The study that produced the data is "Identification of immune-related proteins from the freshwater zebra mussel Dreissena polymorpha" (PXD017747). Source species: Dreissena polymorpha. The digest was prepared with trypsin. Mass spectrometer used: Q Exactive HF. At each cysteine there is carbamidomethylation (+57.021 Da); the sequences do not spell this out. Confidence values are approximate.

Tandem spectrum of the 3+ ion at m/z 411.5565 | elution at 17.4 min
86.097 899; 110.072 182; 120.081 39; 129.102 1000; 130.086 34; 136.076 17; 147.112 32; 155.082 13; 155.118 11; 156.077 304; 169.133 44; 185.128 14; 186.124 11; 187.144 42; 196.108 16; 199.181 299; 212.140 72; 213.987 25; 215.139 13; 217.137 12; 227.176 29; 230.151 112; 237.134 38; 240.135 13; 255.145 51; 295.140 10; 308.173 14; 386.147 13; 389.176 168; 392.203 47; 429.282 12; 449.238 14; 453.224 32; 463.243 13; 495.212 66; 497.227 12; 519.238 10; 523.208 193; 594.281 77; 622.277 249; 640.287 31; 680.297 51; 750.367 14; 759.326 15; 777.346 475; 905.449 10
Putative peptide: LLTKPGCAHVH
Estimated confidence: 99%
Modified residues: only the fixed ones
Chemical formula: C54H89N17O14S
Monoisotopic mass: 1231.6496 Da
Mass error: -1.5 ppm
Intensity explained: 68%
Source protein: lysozyme (DPMN_110550, A0A9D4KC82)
Measured neutral mass: 1231.648 Da
Annotation:
86.097 899 L/I immonium; 110.072 182 H immonium; 120.081 39 none; 129.102 1000 none; 130.086 34 none; 136.076 17 none; 147.112 32 none; 155.082 13 int. PG; 155.118 11 none; 156.077 304 y1; 169.133 44 none; 185.128 14 none; 186.124 11 none; 187.144 42 int. LT-CO; 196.108 16 none; 199.181 299 a2; 212.140 72 int. TK-H2O; 213.987 25 none; 215.139 13 int. LT; 217.137 12 none; 227.176 29 b2; 230.151 112 int. TK; 237.134 38 y2-H2O; 240.135 13 none; 255.145 51 y2; 295.140 10 none; 308.173 14 int. AHV; 386.147 13 int. PGCA; 389.176 168 y7 2+; 392.203 47 y3; 429.282 12 none; 449.238 14 none; 453.224 32 y8 2+; 463.243 13 y4; 495.212 66 none; 497.227 12 none; 519.238 10 none; 523.208 193 int. PGCAH; 594.281 77 none; 622.277 249 int. PGCAHV; 640.287 31 none; 680.297 51 y6; 750.367 14 none; 759.326 15 none; 777.346 475 y7; 905.449 10 y8